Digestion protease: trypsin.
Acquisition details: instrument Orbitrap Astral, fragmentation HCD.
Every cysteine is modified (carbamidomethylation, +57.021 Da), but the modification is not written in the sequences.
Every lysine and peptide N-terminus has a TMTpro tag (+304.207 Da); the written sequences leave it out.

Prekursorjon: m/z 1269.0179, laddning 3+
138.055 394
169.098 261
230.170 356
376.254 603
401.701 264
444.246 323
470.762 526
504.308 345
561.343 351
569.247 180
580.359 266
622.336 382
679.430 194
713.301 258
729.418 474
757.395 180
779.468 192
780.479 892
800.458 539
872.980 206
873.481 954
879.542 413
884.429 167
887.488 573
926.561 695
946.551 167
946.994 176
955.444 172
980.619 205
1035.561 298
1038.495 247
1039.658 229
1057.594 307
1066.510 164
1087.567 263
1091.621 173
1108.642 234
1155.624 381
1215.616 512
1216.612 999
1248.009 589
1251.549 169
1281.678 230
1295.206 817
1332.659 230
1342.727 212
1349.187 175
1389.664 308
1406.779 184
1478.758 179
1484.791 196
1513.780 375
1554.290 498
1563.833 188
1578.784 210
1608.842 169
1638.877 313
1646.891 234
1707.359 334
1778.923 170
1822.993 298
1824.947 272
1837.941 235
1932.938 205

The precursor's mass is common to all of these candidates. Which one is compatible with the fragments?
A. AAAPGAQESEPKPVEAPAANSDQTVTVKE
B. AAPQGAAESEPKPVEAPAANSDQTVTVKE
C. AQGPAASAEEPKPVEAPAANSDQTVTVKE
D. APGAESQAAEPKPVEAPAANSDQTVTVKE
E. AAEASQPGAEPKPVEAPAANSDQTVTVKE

(C)
Matching the b and y ions to the spectrum gives 13 for A, 15 for B, 17 for C, 13 for D and 13 for E.

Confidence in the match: very strong
Assigned peaks:
169.098 → int. PA
376.254 → b(1)
504.308 → b(2)
580.359 → y(2)
679.430 → y(3)
729.418 → b(5)
780.479 → y(4)
800.458 → b(6)
873.481 → b(12) 2+
879.542 → y(5)
887.488 → b(7)
926.561 → int. PKPVEA
1087.567 → b(9)
1091.621 → y(7)-NH3
1108.642 → y(7)
1155.624 → b(18) 2+
1216.612 → b(10)
1295.206 → y(19) 2+
1349.187 → b(22) 2+
1478.758 → y(11)-NH3
1563.833 → b(26) 2+